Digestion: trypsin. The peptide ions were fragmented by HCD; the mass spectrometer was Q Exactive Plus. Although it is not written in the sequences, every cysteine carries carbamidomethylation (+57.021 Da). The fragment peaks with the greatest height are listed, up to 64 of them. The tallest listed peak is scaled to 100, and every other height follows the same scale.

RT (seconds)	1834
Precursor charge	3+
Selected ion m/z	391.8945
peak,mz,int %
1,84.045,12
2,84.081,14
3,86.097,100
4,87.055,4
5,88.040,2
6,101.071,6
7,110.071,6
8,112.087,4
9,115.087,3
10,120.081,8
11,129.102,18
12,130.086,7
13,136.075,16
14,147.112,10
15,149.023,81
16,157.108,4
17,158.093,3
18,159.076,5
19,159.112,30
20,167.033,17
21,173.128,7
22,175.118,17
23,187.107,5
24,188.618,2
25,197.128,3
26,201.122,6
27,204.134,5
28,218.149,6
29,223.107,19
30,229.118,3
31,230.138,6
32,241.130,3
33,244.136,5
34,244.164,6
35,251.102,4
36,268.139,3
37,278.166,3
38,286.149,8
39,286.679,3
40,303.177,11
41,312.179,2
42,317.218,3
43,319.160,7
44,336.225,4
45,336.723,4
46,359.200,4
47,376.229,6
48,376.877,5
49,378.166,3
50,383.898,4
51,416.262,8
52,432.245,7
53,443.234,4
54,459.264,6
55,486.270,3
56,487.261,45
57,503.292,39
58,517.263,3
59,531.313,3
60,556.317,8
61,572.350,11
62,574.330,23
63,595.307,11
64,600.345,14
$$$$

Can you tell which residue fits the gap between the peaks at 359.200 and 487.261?
The difference is 128.061, which corresponds to glutamine (Q), residue mass 128.059.

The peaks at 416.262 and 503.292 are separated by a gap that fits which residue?
A difference of 87.030 is observed; it matches serine (S), residue mass 87.032.

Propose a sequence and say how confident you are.
* TRTQIASLQR: 99%

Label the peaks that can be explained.
Imm-L/I = 86.097, b4 = 487.261, y4 = 503.292, y5 = 574.330, y1 = 175.118, b5 = 600.345, Imm-Q-NH3 = 84.045, y2 = 303.177, a5 = 572.350, y3 = 416.262, y5-H2O = 556.317, y2-NH3 = 286.149, int(SL-CO) = 173.128, a4 = 459.264, Imm-Q = 101.071, int(SL) = 201.122, int(AS) = 159.076, b4++ = 244.136, Imm-R-NH3 = 112.087, y1-H2O = 157.108, b3 = 359.200, y4-NH3 = 486.270, y1-NH3 = 158.093, b2-NH3 = 241.130

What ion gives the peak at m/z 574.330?
Ion: y5. m/z: 574.330. Corresponds to the last 5 residues (ASLQR), charge 1+.

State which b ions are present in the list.
b3, b4 and b5.

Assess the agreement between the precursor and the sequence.
m/z calculated: 391.8948. Resulting error: -0.8 ppm.

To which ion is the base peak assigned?
The identity of the m/z 86.097 peak is Imm-L/I: the immonium ion of leucine or isoleucine.